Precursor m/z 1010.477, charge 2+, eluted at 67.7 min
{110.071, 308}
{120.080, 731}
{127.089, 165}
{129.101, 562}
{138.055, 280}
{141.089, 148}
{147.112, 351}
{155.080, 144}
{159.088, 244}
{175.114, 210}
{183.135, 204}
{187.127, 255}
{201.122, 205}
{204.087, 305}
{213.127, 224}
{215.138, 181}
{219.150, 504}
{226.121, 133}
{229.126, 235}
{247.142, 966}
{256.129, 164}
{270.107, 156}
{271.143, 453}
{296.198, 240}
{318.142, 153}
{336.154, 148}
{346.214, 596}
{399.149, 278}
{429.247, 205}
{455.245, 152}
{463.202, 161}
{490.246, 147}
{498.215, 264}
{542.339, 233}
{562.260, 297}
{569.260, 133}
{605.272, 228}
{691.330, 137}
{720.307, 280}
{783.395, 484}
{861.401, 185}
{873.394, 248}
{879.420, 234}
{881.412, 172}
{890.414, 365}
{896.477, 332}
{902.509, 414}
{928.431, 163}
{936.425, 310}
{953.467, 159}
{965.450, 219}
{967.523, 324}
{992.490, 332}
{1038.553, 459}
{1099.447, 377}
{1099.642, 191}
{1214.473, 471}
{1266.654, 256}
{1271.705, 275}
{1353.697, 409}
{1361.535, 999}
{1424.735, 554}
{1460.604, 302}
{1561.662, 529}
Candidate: FVVLTVFDTYDDDDEVK
Estimated probability: 99%
PTMs: none; Formula: C92H134N18O33; Theoretical neutral mass: 2018.9361 Da; Explained intensity: 38%; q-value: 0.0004; Observed mass: 2018.939 Da
What each peak is: 1361.535 -> y11; 247.142 -> b2; 120.080 -> F immonium; 346.214 -> b3; 129.101 -> y1-H2O; 1561.662 -> y13; 219.150 -> a2; 1214.473 -> y10; 1099.447 -> y9; 147.112 -> y1; 1460.604 -> y12; 720.307 -> y6; 542.339 -> b5-H2O; 605.272 -> y5; 928.431 -> y16-NH3++; 490.246 -> y4

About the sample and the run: Proteins were subjected to digestion with trypsin.